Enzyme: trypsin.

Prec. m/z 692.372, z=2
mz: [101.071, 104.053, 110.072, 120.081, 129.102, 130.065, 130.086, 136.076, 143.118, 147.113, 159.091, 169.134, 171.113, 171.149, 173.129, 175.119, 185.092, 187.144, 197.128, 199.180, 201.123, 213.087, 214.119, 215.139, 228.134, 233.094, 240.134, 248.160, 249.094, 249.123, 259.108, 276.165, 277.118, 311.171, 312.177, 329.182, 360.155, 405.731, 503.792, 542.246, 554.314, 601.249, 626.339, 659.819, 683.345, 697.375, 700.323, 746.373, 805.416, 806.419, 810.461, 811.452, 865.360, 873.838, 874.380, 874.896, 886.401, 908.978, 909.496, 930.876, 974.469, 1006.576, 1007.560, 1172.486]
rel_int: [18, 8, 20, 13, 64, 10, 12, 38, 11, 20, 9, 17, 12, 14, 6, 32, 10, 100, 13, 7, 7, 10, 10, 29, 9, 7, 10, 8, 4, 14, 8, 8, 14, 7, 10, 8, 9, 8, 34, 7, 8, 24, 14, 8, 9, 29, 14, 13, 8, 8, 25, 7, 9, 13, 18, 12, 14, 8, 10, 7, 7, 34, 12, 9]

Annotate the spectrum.
175.119 → y1
626.339 → y5
697.375 → y6
810.461 → y7
405.731 → y7(2+)
1006.576 → y9
503.792 → y9(2+)
554.314 → y10(2+)
277.118 → b2
259.108 → b2-H2O
360.155 → b3-H2O
249.123 → a2
110.072 → H immonium
120.081 → F immonium

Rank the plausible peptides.
* EFTPVIASHNLR | almost certain

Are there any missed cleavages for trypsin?
No missed cleavages.

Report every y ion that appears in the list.
y1, y5, y6, y7, y9 and y10.

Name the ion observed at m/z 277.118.
m/z 277.118 is labelled b2, which refers to the first 2 residues (EF), charge 1+.

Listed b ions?
b2.